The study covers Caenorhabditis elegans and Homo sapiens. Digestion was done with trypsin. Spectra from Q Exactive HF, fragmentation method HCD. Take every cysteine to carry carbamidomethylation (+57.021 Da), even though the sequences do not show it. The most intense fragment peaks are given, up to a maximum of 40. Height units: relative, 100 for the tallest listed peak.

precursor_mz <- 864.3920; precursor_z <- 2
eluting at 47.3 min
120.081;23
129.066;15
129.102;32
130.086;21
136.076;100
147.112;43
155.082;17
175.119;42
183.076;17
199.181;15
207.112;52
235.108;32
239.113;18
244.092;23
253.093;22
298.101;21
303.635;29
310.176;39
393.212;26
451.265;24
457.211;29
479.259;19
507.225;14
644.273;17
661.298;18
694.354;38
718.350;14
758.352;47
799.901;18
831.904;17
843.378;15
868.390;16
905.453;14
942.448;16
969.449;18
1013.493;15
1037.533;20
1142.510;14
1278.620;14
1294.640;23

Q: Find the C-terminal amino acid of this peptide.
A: That is lysine (K).

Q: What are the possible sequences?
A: SFYSTEAVQAHMNDK, probability 90%

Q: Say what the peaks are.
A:
136.08  immonium Y
207.11  a(2)
147.11  y(1)
129.10  y(1)-H2O
235.11  b(2)
120.08  immonium F
130.09  y(1)-NH3
644.27  y(5)
942.45  y(8)
1013.49  y(9)
843.38  y(7)
1142.51  y(10)
507.23  y(4)

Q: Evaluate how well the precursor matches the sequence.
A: Taking 864.3883 as the calculated m/z, the error equals +4.3 ppm.

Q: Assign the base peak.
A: At m/z 136.076: immonium Y, corresponding to the immonium ion of tyrosine.

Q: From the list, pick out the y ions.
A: y1, y4, y5, y7, y8, y9 and y10.